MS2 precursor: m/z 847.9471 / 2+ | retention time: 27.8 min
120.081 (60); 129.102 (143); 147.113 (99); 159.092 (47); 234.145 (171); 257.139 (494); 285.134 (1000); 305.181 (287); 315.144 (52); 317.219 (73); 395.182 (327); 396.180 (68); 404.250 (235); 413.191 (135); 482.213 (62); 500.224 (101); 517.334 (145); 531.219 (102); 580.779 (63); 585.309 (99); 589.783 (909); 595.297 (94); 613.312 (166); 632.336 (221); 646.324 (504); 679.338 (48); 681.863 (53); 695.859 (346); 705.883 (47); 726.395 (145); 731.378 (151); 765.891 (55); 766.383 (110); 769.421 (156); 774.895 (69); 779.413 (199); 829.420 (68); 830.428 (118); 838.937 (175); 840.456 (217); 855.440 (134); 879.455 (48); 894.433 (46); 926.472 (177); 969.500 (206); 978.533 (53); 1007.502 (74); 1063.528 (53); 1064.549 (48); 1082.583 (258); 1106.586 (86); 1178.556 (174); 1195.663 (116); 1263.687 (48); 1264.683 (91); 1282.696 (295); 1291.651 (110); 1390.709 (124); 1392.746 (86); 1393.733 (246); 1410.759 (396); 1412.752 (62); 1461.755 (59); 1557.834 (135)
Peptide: HFQSLLEAHDIVASK
Confidence: 0.99
Monoisotopic mass: 1693.8788 Da
Cleavages seen: 14 of 14
Protein match: Protein PALS2 (PALS2, Q9NZW5)
Measured neutral mass: 1693.880 Da
Explained peaks:
120.081 (60) [Imm-F]; 129.102 (143) [y1-H2O+]; 147.113 (99) [y1+]; 159.092 (47) [unknown]; 234.145 (171) [y2+]; 257.139 (494) [a2+]; 285.134 (1000) [b2+]; 305.181 (287) [y3+]; 315.144 (52) [unknown]; 317.219 (73) [unknown]; 395.182 (327) [b3-H2O+]; 396.180 (68) [unknown]; 404.250 (235) [y4+]; 413.191 (135) [b3+]; 482.213 (62) [b4-H2O+]; 500.224 (101) [b4+]; 517.334 (145) [y5+]; 531.219 (102) [unknown]; 580.779 (63) [b10-H2O++]; 585.309 (99) [unknown]; 589.783 (909) [b10++]; 595.297 (94) [b5-H2O+]; 613.312 (166) [b5+]; 632.336 (221) [unknown]; 646.324 (504) [b11++]; 679.338 (48) [unknown]; 681.863 (53) [unknown]; 695.859 (346) [b12++]; 705.883 (47) [y13++]; 726.395 (145) [b6+]; 731.378 (151) [b13++]; 765.891 (55) [b14-H2O++]; 766.383 (110) [b14-NH3++]; 769.421 (156) [y7+]; 774.895 (69) [b14++]; 779.413 (199) [y14++]; 829.420 (68) [unknown]; 830.428 (118) [unknown]; 838.937 (175) [prec-H2O++]; 840.456 (217) [y8+]; 855.440 (134) [b7+]; 879.455 (48) [unknown]; 894.433 (46) [unknown]; 926.472 (177) [b8+]; 969.500 (206) [y9+]; 978.533 (53) [unknown]; 1007.502 (74) [unknown]; 1063.528 (53) [b9+]; 1064.549 (48) [unknown]; 1082.583 (258) [y10+]; 1106.586 (86) [unknown]; 1178.556 (174) [b10+]; 1195.663 (116) [y11+]; 1263.687 (48) [unknown]; 1264.683 (91) [y12-H2O+]; 1282.696 (295) [y12+]; 1291.651 (110) [b11+]; 1390.709 (124) [b12+]; 1392.746 (86) [y13-H2O+]; 1393.733 (246) [y13-NH3+]; 1410.759 (396) [y13+]; 1412.752 (62) [unknown]; 1461.755 (59) [b13+]; 1557.834 (135) [y14+]

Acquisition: Origin (species): Homo sapiens. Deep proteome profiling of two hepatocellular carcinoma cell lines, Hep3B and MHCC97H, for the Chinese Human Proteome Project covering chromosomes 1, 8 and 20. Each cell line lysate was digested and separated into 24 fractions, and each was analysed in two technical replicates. Recorded for this sample: run type: fraction series; strain: Hep3B; material: cells; health: hepatocellular carcinoma; method: Q Exactive, data-dependent LC-MS/MS; fraction: fraction 10. MS/MS fragmentation: HCD.